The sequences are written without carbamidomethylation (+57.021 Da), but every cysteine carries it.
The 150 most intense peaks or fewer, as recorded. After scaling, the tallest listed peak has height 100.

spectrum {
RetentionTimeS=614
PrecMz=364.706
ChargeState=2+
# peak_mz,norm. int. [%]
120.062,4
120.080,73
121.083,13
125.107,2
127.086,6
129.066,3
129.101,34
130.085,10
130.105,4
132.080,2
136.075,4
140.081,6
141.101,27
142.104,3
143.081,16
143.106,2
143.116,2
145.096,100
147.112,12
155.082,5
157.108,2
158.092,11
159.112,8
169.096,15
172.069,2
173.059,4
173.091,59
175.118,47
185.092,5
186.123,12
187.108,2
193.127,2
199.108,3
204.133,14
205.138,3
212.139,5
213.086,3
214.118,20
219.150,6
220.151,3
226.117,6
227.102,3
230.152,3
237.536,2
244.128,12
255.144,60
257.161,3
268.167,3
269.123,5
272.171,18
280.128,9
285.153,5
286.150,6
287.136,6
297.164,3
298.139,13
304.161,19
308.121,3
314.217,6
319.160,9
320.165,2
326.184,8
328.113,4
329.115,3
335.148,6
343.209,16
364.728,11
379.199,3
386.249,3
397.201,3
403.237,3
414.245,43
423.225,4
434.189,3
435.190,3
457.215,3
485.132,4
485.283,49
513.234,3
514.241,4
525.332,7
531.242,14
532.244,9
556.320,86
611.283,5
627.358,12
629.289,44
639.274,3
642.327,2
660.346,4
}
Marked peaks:
- 175.118: y1 +R
- 272.171: y2 +P
- 343.209: y3 +A
- 414.245: y4 +A
- 485.283: y5 +A
- 556.320: y6 +A
- 627.358: y7 +A
- 173.091: b2 +TA
- 244.128: b3 +A
- 157.108: y1-H2O
- 158.092: y1-NH3
- 255.144: y2-NH3
- 326.184: y3-NH3
- 155.082: b2-H2O
- 226.117: b3-H2O
- 145.096: a2
- 141.101: int(AP-CO)
- 143.081: int(AA)
- 169.096: int(AP)
- 214.118: int(AAA)
- 285.153: int(AAAA)
- 142.104: int(AP-CO) iso1
Leading candidate: TAAAAAPR
Est. probability: 0.99
Modifications: none
Formula: C30H53N11O10
Calculated monoisotopic mass: 727.3977 Da
Share of listed intensity explained: 56%
Cleavages seen: 7 of 7
Source protein: Succinate dehydrogenase [ubiquinone] iron-sulfur subunit, mitochondrial (Sdhb, Q9CQA3)
Species: Mus musculus

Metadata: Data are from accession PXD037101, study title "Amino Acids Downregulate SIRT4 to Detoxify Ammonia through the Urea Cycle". Sample species: Mus musculus. The sample: material: liver; extract: carbamyl-lysine peptide immunoenrichment. Proteolysis: trypsin. Instrument: Orbitrap Fusion Lumos, HCD.